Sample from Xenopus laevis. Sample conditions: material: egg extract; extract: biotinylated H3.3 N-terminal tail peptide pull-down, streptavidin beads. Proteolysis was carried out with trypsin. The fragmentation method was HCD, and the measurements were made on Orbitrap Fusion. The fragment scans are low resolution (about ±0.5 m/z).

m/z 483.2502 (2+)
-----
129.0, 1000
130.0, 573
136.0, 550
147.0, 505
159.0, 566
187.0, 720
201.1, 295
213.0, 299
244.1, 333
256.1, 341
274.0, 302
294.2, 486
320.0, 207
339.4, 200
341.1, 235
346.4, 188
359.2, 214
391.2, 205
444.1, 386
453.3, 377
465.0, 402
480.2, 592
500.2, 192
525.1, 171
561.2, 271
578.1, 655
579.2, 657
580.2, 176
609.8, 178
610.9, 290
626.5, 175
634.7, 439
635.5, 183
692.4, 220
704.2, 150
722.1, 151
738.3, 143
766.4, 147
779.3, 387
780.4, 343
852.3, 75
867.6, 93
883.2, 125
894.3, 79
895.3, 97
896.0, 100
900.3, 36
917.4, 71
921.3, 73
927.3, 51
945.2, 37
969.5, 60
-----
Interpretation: ADSLVGEFK (99%)
PTMs: none | Elemental formula: C43H68N10O15 | Precursor error: -0.7 ppm | Explained intensity: 45% | Cleavages seen: 7 of 8 | Neutral mass: 964.486 Da | Residues the ladder does not order: G6-E7
Peak annotations: 129.0 (y1-H2O+), 147.0 (y1+), 159.0 (a2+), 187.0 (b2+), 256.1 (b3-H2O+), 274.0 (b3+), 294.2 (y2+), 359.2 (a4+), 480.2 (y4+), 525.1 (b6-H2O+), 561.2 (y5-H2O+), 579.2 (y5+), 580.2 (y5+ isotope), 692.4 (y6+), 779.3 (y7+), 894.3 (y8+)